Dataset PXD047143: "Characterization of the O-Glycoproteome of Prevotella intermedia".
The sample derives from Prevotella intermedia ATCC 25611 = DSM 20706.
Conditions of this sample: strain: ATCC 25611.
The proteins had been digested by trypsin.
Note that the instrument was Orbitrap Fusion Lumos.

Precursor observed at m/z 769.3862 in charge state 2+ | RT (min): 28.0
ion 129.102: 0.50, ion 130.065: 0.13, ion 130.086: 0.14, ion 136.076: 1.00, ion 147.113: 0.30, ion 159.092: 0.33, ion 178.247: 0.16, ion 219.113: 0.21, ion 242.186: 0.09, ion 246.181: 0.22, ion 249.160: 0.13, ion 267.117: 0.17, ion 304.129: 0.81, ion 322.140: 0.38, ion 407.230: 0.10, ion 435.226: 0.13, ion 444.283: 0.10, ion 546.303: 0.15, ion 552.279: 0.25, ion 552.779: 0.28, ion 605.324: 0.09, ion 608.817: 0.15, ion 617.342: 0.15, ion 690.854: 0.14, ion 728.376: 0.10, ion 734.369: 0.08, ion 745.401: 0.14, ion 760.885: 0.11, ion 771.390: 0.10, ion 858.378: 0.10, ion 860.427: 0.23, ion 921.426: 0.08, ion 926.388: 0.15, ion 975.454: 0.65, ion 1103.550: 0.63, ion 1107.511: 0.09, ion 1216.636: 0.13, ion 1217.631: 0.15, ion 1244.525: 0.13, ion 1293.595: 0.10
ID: ASYIKDDQAGGWVK (high)
Calculated monoisotopic mass: 1536.7573 Da; Explained intensity: 78%; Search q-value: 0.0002; Observed mass: 1536.758 Da; Cleavage: one end was not made by the enzyme; Order not shown by the fragments: A1-Y3, G10-W12
Peak annotations: 136.076 immonium Y, 304.129 b3-H2O+, 975.454 y9+, 1103.550 y10+, 129.102 y1-H2O+, 322.140 b3+, 159.092 immonium W, 147.113 y1+, 552.779 y10++ 13C, 552.279 y10++, 860.427 y8+, 246.181 y2+, 1217.631 y11+ 13C, 546.303 y5+, 608.817 y11++, 617.342 y6+, 745.401 y7+, 130.086 y1-NH3+, 1216.636 y11+, 435.226 b4+, 728.376 y7-NH3+, 407.230 a4+, 242.186 internal IK, 921.426 b8+